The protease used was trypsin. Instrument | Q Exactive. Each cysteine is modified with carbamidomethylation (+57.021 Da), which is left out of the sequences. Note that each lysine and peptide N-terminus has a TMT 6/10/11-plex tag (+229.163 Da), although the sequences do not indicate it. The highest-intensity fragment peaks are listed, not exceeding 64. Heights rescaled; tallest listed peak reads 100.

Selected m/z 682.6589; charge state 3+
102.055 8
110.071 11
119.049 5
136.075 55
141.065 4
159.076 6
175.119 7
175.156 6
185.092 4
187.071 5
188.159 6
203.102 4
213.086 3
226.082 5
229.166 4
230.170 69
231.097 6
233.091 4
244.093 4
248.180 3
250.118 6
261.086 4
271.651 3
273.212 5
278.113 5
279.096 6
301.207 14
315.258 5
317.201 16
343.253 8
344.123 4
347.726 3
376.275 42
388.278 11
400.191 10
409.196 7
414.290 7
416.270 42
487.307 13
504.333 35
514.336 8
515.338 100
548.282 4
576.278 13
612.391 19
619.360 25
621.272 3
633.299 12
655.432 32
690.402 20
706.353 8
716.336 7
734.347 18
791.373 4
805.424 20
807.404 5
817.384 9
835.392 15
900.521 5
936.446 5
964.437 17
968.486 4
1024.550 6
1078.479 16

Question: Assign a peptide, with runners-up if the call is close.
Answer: WCGTTENYDADQK
Chance of being right: 99%

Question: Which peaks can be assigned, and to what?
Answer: 102.06 is imm(E); 136.08 is imm(Y); 230.17 is intact tag; 376.28 is y1; 487.31 is y2-NH3; 504.33 is y2; 548.28 is a2; 576.28 is b2; 619.36 is y3; 633.30 is b3; 690.40 is y4; 706.35 is a4; 716.34 is b4-H2O; 734.35 is b4; 805.42 is y5; 807.40 is a5; 817.38 is b5-H2O; 835.39 is b5; 936.45 is a6; 964.44 is b6; 968.49 is y6; 1078.48 is b7

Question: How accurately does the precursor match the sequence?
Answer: By calculation the m/z is 682.6595, which means an error of -0.8 ppm.

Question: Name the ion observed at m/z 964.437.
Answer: m/z 964.437 corresponds to b6, i.e. the first 6 residues (WCGTTE), charge 1+.

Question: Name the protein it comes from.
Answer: Fibronectin (FN1, A0ABI7ZUC0), residues 445 to 457.

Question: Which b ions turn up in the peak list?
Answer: b2, b3, b4, b5, b6 and b7.